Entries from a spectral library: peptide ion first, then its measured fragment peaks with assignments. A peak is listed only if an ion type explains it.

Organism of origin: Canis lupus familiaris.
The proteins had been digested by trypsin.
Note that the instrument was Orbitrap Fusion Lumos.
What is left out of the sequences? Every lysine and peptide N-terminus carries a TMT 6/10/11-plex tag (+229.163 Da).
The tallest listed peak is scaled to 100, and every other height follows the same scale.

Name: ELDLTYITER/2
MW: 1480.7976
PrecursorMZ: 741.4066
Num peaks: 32
136.075 37 Imm-Y
158.092 12 y1-NH3
175.118 67 y1
215.139 5 LT internal
230.170 59 intact tag
231.097 12 TE internal
287.135 7 y2-NH3
304.161 9 y2
331.218 23 a1
359.213 44 b1
360.192 9 LTY-H2O internal
378.202 5 LTY internal
388.183 16 y3-NH3
405.210 9 y3
444.303 7 a2
472.297 17 b2
501.267 6 y4-NH3
518.293 7 y4
587.324 100 b3
700.408 34 b4
732.401 17 p-H2O 2+
773.464 5 a5
782.407 15 y6
783.446 35 b5-H2O
801.456 71 b5
895.490 84 y7
936.524 15 a6
946.509 21 b6-H2O
964.520 55 b6
1010.518 22 y8
1077.604 17 b7
1123.601 46 y9
Confidence: high, 99%

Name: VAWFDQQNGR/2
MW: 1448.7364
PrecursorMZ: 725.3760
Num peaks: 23
112.087 3 Imm-R-NH3
120.081 4 Imm-F
158.092 7 y1-NH3
175.118 16 y1
230.170 100 intact tag
232.140 6 y2
258.123 6 AW internal
301.244 31 a1
329.156 6 y3-NH3
329.238 33 b1
346.183 8 y3
400.276 37 b2
558.358 8 a3
585.274 10 y5-NH3
586.355 29 b3
602.302 72 y5
717.332 10 y6
733.421 15 b4
848.452 48 b5
864.396 8 y7
976.510 8 b6
1050.478 14 y8
1121.514 37 y9
Confidence: high, 99%